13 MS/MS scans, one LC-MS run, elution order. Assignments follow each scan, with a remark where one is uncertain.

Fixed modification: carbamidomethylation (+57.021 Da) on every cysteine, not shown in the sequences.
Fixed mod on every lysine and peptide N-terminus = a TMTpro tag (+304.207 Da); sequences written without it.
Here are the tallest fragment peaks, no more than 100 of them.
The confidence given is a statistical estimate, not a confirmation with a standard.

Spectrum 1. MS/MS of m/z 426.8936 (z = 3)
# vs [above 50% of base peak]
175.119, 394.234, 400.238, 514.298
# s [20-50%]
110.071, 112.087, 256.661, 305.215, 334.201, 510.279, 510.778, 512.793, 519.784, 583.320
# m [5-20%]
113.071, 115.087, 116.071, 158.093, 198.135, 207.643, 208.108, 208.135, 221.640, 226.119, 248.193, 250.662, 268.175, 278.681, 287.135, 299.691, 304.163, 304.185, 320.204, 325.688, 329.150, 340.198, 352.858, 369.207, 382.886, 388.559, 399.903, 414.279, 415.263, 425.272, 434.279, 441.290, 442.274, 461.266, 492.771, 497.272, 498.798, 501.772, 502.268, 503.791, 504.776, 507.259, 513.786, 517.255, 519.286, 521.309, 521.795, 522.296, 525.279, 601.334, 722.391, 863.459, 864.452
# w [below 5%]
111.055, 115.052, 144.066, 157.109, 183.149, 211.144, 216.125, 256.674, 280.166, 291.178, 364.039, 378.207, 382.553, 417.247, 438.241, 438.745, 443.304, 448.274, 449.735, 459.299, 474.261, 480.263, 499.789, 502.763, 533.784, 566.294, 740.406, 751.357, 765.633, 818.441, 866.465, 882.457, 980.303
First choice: HRS[Phospho]PLER (0.99)
Identified fragments: 110.071 imm H, 112.087 imm R-NH3, 157.109 y1-H2O, 158.093 y1-NH3, 175.119 y1, 221.640 b1 2+, 287.135 y2-NH3, 291.178 b2-NH3 2+, 299.691 b2 2+, 304.163 y2, 305.215 intact tag, 334.201 b3-H3PO4 2+, 394.234 parent-H3PO4 3+, 414.279 a1, 417.247 y3, 442.274 b1, 497.272 y4-NH3, 503.791 b6-H3PO4 2+, 514.298 y4, 583.320 y5-H3PO4

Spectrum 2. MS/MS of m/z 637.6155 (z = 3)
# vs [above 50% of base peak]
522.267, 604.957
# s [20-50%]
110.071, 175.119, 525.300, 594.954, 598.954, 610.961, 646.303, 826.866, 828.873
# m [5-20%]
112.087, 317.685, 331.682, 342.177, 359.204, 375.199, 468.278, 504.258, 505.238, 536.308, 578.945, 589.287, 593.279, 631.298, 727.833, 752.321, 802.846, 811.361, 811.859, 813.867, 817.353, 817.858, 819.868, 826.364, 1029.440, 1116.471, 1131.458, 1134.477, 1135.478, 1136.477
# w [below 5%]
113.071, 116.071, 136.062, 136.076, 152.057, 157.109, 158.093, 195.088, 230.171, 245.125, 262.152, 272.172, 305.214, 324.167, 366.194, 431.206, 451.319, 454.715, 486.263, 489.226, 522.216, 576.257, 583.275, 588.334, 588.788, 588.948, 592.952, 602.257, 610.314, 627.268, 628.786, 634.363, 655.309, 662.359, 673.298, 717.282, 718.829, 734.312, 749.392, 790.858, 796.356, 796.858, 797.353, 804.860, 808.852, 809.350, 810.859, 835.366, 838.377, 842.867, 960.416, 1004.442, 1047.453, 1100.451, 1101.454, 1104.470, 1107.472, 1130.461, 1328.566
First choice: YGHSSS[Phospho]RDDYPSR (0.80); YGHSS[Phospho]SRDDYPSR (0.15)
The peaks do not settle the modification site.
Identified fragments (first sequence): 110.071 imm H, 112.087 imm R-NH3, 136.076 imm Y, 157.109 y1-H2O, 158.093 y1-NH3, 175.119 y1, 195.088 int. GH, 245.125 y2-NH3, 262.152 y2, 305.214 intact tag, 331.682 b3 2+, 342.177 y3-NH3, 359.204 y3, 366.194 b4-H2O 2+, 375.199 b4 2+, 454.715 y7 2+, 468.278 b1, 489.226 y8-H3PO4 2+, 504.258 y4-H2O, 505.238 y4-NH3, 522.267 y4, 525.300 b2, 576.257 y10-H3PO4 2+, 588.788 b8-H3PO4 2+, 589.287 b8-H3PO4 2+ 13C, 604.957 parent-H3PO4 3+, 634.363 a3, 646.303 b9-H3PO4 2+, 662.359 b3, 673.298 y12-H3PO4 2+, 727.833 b10-H3PO4 2+, 734.312 y6-H2O, 749.392 b4, 752.321 y6

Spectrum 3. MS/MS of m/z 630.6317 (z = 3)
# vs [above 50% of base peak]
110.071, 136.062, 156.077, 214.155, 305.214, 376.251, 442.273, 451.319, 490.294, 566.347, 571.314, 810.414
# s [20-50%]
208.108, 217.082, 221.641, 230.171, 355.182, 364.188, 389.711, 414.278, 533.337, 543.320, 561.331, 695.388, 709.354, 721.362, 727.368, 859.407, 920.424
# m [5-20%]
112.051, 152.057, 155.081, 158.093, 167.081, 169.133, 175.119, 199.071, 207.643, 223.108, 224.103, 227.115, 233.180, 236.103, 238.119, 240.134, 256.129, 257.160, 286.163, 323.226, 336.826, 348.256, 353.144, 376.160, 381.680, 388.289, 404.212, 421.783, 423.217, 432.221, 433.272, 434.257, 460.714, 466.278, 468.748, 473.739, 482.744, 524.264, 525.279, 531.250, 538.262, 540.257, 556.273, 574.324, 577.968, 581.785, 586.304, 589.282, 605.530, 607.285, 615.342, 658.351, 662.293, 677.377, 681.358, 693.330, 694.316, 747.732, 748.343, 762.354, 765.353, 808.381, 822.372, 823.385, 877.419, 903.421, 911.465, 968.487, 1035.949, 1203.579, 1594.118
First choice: HESS[Phospho]PGTDEDK (0.95)
Identified fragments: 110.071 imm H, 221.641 b1 2+, 238.119 int. PGT-H2O, 256.129 int. PGT, 286.163 b2 2+, 305.214 intact tag, 364.188 b4-H3PO4 2+, 414.278 a1, 442.273 b1, 451.319 y1, 524.264 y7-H2O 2+, 543.320 a2, 566.347 y2, 571.314 b2, 658.351 b3, 677.377 y3-H2O, 695.388 y3, 727.368 b4-H3PO4, 810.414 y4, 911.465 y5, 968.487 y6

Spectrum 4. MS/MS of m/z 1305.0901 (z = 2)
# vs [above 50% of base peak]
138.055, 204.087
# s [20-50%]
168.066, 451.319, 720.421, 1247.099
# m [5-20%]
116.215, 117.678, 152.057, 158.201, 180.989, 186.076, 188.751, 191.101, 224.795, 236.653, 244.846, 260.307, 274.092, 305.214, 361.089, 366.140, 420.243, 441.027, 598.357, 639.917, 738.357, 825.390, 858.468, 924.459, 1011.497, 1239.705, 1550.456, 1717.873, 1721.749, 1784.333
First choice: DSGSSSVSSTSSSSSSS[Phospho]PGDK at M+1 (0.55); DSGSSSVSSTSSSS[Phospho]SSSPGDK at M+1 (0.05); DSGSSSVSSTSSSSS[Phospho]SSPGDK at M+1 (0.05); DSGSSSVSSTSSSSSS[Phospho]SPGDK at M+1 (0.05); something unlisted (0.30)
The peaks do not settle the modification site.
Identified fragments (first sequence): 305.214 intact tag, 420.243 b1, 451.319 y1, 720.421 y4, 738.357 b5, 825.390 b6, 924.459 b7, 1011.497 b8, 1721.749 b16

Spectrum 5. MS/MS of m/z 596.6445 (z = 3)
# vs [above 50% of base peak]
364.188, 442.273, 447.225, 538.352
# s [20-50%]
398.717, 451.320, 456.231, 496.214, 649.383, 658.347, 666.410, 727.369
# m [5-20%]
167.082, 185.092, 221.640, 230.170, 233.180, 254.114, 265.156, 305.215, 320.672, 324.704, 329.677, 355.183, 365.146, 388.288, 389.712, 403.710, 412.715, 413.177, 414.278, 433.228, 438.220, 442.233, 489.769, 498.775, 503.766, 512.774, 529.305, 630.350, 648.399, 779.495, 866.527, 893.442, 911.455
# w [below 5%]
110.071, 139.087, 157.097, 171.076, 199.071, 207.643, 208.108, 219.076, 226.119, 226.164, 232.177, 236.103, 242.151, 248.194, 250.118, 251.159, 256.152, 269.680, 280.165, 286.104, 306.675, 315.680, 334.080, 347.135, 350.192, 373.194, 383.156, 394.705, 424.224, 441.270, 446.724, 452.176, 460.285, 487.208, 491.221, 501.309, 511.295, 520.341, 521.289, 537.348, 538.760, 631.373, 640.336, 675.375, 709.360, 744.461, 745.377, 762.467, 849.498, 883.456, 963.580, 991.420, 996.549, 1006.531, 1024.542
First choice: HSES[Phospho]PSLQSK (0.99)
Identified fragments: 110.071 imm H, 157.097 int. PS-CO, 167.082 int. PS-H2O, 185.092 int. PS, 221.640 b1 2+, 226.164 y1 2+, 242.151 int. LQ, 256.152 b2-H2O 2+, 265.156 b2 2+, 269.680 y2 2+, 305.215 intact tag, 320.672 b3-H2O 2+, 324.704 y3-H2O 2+, 329.677 b3 2+, 364.188 b4-H3PO4 2+, 412.715 b5-H3PO4 2+, 413.177 b4 2+, 414.278 a1, 442.273 b1, 451.320 y1, 456.231 b6-H3PO4 2+, 496.214 b6-H2O 2+, 501.309 a2, 511.295 b2-H2O, 512.774 b7-H3PO4 2+, 520.341 y2-H2O, 529.305 b2, 538.352 y2, 630.350 a3, 640.336 b3-H2O, 648.399 y3-H2O, 649.383 y3-NH3, 658.347 b3, 666.410 y3, 727.369 b4-H3PO4, 762.467 y4-NH3, 779.495 y4, 849.498 y5-NH3, 866.527 y5, 911.455 b6-H3PO4, 963.580 y6, 991.420 b6-H2O, 1024.542 b7-H3PO4

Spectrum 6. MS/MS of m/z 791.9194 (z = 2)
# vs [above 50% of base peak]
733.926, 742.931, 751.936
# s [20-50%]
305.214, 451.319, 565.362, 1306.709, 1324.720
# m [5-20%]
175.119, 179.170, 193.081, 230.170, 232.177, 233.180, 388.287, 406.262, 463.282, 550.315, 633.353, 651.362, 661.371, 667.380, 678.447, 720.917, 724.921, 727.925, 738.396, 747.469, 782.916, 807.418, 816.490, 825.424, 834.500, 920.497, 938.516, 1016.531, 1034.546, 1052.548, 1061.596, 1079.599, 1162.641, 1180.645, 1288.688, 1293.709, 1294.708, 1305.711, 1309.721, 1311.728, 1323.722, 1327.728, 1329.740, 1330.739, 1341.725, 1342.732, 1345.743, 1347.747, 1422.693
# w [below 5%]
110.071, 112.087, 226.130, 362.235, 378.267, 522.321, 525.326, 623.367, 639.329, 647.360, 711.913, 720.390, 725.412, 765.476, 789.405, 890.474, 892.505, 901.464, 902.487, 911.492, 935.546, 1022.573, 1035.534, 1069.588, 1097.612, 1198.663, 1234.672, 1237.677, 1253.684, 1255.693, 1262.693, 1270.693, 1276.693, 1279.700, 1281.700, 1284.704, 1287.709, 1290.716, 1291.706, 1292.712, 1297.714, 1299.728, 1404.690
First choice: TGSTSS[Phospho]LNK (0.90); TGSTS[Phospho]SLNK (0.05)
The peaks do not settle the modification site.
Identified fragments (first sequence): 305.214 intact tag, 378.267 a1, 406.262 b1, 451.319 y1, 463.282 b2, 522.321 a3, 550.315 b3, 565.362 y2, 623.367 a4, 633.353 b4-H2O, 651.362 b4, 678.447 y3, 720.390 b5-H2O, 738.396 b5, 742.931 parent-H3PO4 2+, 747.469 y4-H3PO4, 782.916 parent-H2O 2+, 807.418 b6-H3PO4, 834.500 y5-H3PO4, 920.497 b7-H3PO4, 935.546 y6-H3PO4, 1022.573 y7-H3PO4, 1034.546 b8-H3PO4, 1079.599 y8-H3PO4

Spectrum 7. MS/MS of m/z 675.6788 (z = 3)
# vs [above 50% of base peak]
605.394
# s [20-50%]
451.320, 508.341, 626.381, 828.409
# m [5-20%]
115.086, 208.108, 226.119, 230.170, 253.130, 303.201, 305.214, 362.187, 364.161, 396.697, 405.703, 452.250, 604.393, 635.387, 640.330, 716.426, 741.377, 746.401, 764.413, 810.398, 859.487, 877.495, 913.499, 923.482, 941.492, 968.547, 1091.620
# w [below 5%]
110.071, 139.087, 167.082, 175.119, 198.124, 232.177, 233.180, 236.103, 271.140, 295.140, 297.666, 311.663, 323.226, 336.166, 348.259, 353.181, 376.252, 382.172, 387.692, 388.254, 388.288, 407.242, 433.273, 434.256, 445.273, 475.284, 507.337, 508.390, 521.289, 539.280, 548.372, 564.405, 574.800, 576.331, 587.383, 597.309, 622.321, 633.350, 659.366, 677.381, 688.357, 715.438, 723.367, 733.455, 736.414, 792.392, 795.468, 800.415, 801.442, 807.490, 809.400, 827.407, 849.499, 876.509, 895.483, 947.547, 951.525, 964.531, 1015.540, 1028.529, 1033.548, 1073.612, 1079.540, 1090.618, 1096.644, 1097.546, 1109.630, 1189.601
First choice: M[Oxidation]STTSISS[Phospho]PQPGK (0.95)
Identified fragments: 198.124 int. PQ-CO, 226.119 int. PQ, 303.201 y3 2+, 305.214 intact tag, 407.242 y5-NH3 2+, 451.320 y1, 452.250 b1, 475.284 b2-CH4SO, 508.341 y2, 539.280 b2, 576.331 b3-CH4SO, 587.383 y3-H2O, 605.394 y3, 622.321 b3-H2O, 640.330 b3, 677.381 b4-CH4SO, 715.438 y4-H2O, 716.426 y4-NH3, 723.367 b4-H2O, 733.455 y4, 741.377 b4, 764.413 b5-CH4SO, 800.415 a5, 810.398 b5-H2O, 828.409 b5, 877.495 b6-CH4SO, 913.499 a6, 923.482 b6-H2O, 941.492 b6, 964.531 b7-CH4SO, 1028.529 b7, 1097.546 b8-H3PO4

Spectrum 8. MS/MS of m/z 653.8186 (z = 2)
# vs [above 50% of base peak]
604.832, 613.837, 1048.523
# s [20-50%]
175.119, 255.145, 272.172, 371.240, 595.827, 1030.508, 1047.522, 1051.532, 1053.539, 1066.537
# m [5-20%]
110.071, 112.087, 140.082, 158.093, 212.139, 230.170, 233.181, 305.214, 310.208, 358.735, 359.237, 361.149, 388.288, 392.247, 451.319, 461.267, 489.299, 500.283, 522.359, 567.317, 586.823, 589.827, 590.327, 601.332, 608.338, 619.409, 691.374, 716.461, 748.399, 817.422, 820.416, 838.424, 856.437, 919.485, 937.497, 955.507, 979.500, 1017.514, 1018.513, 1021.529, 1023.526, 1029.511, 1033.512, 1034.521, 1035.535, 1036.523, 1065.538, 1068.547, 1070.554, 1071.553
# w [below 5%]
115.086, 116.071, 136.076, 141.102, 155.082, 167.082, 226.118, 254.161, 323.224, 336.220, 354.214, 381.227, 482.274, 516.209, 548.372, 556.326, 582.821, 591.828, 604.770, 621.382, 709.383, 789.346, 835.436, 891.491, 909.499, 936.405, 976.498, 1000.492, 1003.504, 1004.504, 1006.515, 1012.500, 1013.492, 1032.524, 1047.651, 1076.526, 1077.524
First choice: SS[Phospho]FTEVPR (0.98)
Identified fragments: 112.087 imm R-NH3, 158.093 y1-NH3, 175.119 y1, 254.161 y2-H2O, 255.145 y2-NH3, 272.172 y2, 305.214 intact tag, 354.214 y3-NH3, 371.240 y3, 392.247 b1, 461.267 b2-H3PO4, 482.274 y4-H2O, 500.283 y4, 601.332 y5, 604.832 parent-H3PO4 2+, 608.338 b3-H3PO4, 709.383 b4-H3PO4, 748.399 y6, 789.346 b4-H2O, 817.422 y7-H3PO4, 838.424 b5-H3PO4, 936.405 b5, 937.497 b6-H3PO4

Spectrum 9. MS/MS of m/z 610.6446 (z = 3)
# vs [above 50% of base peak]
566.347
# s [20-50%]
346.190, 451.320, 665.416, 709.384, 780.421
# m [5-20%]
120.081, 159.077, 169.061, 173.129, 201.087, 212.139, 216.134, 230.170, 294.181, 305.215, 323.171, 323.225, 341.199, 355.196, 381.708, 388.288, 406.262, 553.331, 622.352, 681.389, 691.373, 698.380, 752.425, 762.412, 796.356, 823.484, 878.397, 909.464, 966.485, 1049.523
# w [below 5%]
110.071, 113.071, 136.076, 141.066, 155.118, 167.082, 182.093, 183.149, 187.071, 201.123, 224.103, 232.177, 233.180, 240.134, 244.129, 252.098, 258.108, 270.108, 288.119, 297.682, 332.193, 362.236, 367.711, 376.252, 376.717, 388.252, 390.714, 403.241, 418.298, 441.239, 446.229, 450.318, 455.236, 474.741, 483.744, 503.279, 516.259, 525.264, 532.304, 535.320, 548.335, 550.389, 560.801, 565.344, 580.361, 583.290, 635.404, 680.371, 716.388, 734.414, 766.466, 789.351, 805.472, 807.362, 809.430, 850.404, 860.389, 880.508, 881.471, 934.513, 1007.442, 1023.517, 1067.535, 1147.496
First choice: TFS[Phospho]SAEGTVDK (0.95); TFSS[Phospho]AEGTVDK (0.05)
The peaks do not settle the modification site.
Identified fragments (first sequence): 120.081 imm F, 141.066 int. SA-H2O, 159.077 int. SA, 169.061 int. EG-H2O, 173.129 int. TV-CO, 187.071 int. EG, 201.087 int. AE, 201.123 int. TV, 258.108 int. AEG, 270.108 int. SAE-H2O, 288.119 int. SAE, 305.215 intact tag, 403.241 y5-H2O 2+, 406.262 b1, 451.320 y1, 503.279 y7-H2O 2+, 535.320 b2-H2O, 548.335 y2-H2O, 553.331 b2, 566.347 y2, 622.352 b3-H3PO4, 665.416 y3, 709.384 b4-H3PO4, 766.466 y4, 780.421 b5-H3PO4, 789.351 b4-H2O, 805.472 y5-H2O, 807.362 b4, 823.484 y5, 850.404 a5, 860.389 b5-H2O, 878.397 b5, 909.464 b6-H3PO4, 934.513 y6-H2O, 966.485 b7-H3PO4, 1007.442 b6, 1067.535 b8-H3PO4, 1147.496 b8-H2O

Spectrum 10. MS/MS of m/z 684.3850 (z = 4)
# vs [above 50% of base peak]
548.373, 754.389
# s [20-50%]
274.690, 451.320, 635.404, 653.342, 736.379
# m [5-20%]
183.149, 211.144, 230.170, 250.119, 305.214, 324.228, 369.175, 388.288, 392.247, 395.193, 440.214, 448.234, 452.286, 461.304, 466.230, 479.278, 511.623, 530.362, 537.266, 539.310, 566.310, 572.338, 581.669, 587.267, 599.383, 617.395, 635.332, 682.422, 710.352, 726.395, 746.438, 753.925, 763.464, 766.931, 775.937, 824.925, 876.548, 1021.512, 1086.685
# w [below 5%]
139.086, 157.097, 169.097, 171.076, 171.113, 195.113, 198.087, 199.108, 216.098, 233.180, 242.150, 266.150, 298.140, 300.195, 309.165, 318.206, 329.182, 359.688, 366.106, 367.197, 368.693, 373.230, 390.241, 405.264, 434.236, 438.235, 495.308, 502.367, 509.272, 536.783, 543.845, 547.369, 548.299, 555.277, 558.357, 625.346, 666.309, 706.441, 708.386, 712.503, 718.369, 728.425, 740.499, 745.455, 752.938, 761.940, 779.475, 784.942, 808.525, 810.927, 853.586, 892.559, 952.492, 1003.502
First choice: SSSSTPTS[Phospho]PKPLLQSPK (0.95)
Identified fragments: 171.113 int. TP-CO, 183.149 int. PL-CO, 198.087 int. QS-H2O, 199.108 int. TP, 211.144 int. PL, 216.098 int. QS, 242.150 int. LQ, 274.690 y2 2+, 305.214 intact tag, 318.206 y3 2+, 324.228 int. PLL, 329.182 int. LQS, 366.106 int. PTS[Phospho], 373.230 y4-H2O 2+, 392.247 b1, 451.320 y1, 452.286 int. PLLQ, 479.278 b2, 530.362 y2-H2O, 543.845 y7 2+, 548.299 b3-H2O, 548.373 y2, 566.310 b3, 617.395 y3-H2O, 625.346 a4, 635.332 b4-H2O, 635.404 y3, 653.342 b4, 726.395 a5, 736.379 b5-H2O, 740.499 int. PKPL, 745.455 y4-H2O, 746.438 y4-NH3, 754.389 b5, 763.464 y4, 775.937 b10-H3PO4 2+, 808.525 y9 2+, 824.925 b10 2+, 853.586 int. PKPLL, 876.548 y5, 952.492 b7, 1021.512 b8-H3PO4, 1086.685 y7

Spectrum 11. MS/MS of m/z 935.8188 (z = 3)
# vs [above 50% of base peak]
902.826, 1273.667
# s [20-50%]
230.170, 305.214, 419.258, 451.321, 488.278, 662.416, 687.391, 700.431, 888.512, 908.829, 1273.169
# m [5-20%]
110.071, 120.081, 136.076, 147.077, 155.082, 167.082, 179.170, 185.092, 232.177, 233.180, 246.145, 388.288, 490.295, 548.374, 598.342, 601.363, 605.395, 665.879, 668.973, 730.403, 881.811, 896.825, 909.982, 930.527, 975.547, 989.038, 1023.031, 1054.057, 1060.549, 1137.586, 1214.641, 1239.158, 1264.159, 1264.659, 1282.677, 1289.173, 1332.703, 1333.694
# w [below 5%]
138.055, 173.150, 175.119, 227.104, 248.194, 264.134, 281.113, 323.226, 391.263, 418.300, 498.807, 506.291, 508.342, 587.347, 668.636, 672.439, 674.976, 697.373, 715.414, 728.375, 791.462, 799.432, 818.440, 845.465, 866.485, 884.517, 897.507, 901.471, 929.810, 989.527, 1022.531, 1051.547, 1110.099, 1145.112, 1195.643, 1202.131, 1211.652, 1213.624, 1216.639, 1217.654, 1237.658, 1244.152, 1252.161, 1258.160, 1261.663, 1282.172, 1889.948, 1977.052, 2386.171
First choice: NSLES[Phospho]ISSIDRELSPEGPGK at M+2 (0.65); NS[Phospho]LESISSIDRELSPEGPGK at M+2 (0.30)
The peaks do not settle the modification site.
Identified fragments (first sequence): 305.214 intact tag, 391.263 a1, 419.258 b1, 451.321 y1, 488.278 y7 2+, 506.291 b2, 508.342 y2, 601.363 b3-H2O, 605.395 y3, 662.416 y4, 687.391 y10 2+, 730.403 b4-H2O, 791.462 y5, 888.512 y6, 930.527 b6-H3PO4, 975.547 y7, 1022.531 b16-H3PO4 2+, 1023.031 b16-H3PO4 2+ 13C, 1332.703 b10-H3PO4

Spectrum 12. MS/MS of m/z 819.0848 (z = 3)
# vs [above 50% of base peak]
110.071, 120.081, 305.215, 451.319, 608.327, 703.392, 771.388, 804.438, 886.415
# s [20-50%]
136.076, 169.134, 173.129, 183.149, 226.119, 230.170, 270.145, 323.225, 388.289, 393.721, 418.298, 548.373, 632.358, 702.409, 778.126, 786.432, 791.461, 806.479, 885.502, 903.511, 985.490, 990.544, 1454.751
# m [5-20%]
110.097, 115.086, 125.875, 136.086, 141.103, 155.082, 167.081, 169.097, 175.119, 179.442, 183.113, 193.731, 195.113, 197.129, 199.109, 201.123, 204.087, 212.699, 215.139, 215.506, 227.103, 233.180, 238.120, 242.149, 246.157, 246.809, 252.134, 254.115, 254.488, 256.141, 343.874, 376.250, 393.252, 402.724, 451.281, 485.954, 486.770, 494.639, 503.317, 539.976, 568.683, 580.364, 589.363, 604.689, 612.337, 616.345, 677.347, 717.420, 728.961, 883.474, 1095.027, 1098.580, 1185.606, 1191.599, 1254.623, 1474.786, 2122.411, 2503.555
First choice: PTEATVSLS[Phospho]SLVDYPHQAR (0.75); PTEATVS[Phospho]LSSLVDYPHQAR (0.10); something unlisted (0.15)
The peaks do not settle the modification site.
Identified fragments (first sequence): 110.071 imm H, 136.076 imm Y, 175.119 y1, 246.157 y2, 256.141 y4 2+, 305.215 intact tag, 503.317 b2, 608.327 y5, 632.358 b3, 703.392 b4, 771.388 y6, 804.438 b5, 885.502 b6-H2O, 886.415 y7, 903.511 b6, 985.490 y8, 990.544 b7, 1098.580 y9, 1185.606 y10, 1254.623 y11-H3PO4, 1454.751 y13-H3PO4

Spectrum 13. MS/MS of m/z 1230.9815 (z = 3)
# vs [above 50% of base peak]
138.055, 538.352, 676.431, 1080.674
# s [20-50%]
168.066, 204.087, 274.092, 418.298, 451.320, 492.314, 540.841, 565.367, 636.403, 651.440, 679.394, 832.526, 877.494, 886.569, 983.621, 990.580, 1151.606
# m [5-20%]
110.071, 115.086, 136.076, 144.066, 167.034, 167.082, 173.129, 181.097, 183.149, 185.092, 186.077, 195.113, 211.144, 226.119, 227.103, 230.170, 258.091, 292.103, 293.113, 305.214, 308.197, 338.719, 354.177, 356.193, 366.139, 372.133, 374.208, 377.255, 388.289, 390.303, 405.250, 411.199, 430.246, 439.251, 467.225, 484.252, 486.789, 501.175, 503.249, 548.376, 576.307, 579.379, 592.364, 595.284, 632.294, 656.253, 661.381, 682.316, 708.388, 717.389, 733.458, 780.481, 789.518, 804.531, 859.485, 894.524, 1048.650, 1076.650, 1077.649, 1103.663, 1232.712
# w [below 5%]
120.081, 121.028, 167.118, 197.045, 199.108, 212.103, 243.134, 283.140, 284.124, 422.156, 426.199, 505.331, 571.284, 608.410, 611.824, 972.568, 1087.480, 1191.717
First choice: LFAPVPFPSGSTEDVS[Phospho]PSGPQQPPPLPQK at M+1 (0.45); LFAPVPFPS[Phospho]GSTEDVSPSGPQQPPPLPQK at M+1 (0.20); LFAPVPFPSGS[Phospho]TEDVSPSGPQQPPPLPQK at M+1 (0.15); LFAPVPFPSGSTEDVSPS[Phospho]GPQQPPPLPQK at M+1 (0.10); something unlisted (0.10)
The peaks do not settle the modification site.
Identified fragments (first sequence): 120.081 imm F, 283.140 int. GPQ, 305.214 intact tag, 308.197 int. PPL, 338.719 y3 2+, 354.177 int. PQQ, 390.303 a1, 405.250 int. PPPL, 411.199 int. GPQQ, 418.298 b1, 451.320 y1, 467.225 int. PSGPQ, 492.314 y6 2+, 540.841 y7 2+, 565.367 b2, 579.379 y2, 595.284 int. PSGPQQ, 608.410 a3, 636.403 b3, 676.431 y3, 733.458 b4, 789.518 y4, 804.531 a5, 832.526 b5, 886.569 y5, 983.621 y6, 1048.650 a7, 1076.650 b7, 1077.649 b7 13C, 1080.674 y7, 1191.717 y8-NH3

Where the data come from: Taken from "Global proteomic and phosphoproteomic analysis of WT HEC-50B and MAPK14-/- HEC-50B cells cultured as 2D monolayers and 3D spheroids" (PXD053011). Sampled organism(s): Homo sapiens. Sample conditions: strain: HEC-50B; material: cells; time: 12 days culture; extract: phosphopeptides (Fe-NTA enrichment); mixed conditions: wild type and MAPK14 knockout, 2D monolayer and 3D spheroid; fraction: 1. The peptides result from digestion with trypsin. Mass spectrometer Orbitrap Exploris 480, fragmentation HCD.